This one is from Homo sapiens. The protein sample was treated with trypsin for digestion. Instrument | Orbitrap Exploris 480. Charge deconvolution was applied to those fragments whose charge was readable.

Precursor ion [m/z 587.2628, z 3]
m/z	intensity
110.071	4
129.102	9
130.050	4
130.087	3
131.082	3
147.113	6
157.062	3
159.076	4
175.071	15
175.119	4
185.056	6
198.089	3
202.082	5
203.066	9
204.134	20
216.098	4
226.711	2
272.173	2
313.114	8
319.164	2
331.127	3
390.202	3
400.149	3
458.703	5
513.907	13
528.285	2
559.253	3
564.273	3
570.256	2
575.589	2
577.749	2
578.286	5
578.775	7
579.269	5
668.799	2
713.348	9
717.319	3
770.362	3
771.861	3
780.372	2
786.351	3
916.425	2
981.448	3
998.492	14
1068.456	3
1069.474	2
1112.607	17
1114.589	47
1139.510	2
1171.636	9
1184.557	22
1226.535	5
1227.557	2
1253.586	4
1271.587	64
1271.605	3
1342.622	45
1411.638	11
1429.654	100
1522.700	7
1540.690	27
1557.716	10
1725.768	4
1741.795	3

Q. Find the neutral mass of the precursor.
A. Neutral mass = 3 × (m/z − 1.00728) = 1758.767 Da.

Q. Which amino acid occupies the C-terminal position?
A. Lysine (K)

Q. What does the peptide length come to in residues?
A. Number of residues: 17.

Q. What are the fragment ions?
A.
1429.654	y14
1271.587	y12
1342.622	y13
1540.690	y15-NH3
1184.557	y11
204.134	y2
175.071	a2
998.492	y9
1411.638	y14-H2O
1557.716	y15
129.102	y1-H2O
713.348	y7
203.066	b2
313.114	b3-H2O
147.113	y1
185.056	b2-H2O
216.098	internal-SQ
1253.586	y12-H2O
159.076	internal-SA
564.273	y10 2+
390.202	y4
130.087	y1-NH3
770.362	y15-H2O 2+
131.082	internal-SA-CO
331.127	b3
198.089	internal-SQ-H2O
400.149	b4-H2O
319.164	y3

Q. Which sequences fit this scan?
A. DSQSASGEERPPEADGK
Assignment confidence: 99%

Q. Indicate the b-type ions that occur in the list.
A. b2 and b3.